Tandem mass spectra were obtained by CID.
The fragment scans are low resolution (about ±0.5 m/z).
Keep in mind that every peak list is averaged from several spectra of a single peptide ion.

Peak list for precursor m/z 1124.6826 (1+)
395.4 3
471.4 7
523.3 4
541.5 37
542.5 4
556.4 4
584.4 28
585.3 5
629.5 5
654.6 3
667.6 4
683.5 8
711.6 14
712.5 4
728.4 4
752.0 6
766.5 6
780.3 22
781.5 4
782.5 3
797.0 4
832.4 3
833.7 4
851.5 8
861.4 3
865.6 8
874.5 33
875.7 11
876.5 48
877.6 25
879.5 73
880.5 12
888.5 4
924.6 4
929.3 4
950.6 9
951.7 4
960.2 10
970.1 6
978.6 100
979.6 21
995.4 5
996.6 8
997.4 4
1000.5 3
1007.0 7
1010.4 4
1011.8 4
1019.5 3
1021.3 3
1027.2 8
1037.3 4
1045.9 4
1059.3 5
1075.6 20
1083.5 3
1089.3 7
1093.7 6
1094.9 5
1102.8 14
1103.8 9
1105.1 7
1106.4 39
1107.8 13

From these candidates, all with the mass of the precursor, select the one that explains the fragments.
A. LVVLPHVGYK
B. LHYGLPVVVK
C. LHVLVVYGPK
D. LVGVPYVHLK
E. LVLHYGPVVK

B

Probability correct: 99%
Labelled peaks:
y5: 541.5
y5 13C: 542.5
b5: 584.4
b5 13C: 585.3
y7: 711.6
y7 13C: 712.5
b7: 780.3
a8: 851.5
y8: 874.5
b8: 879.5
b8 13C: 880.5
a9: 950.6
b9: 978.6
b9 13C: 979.6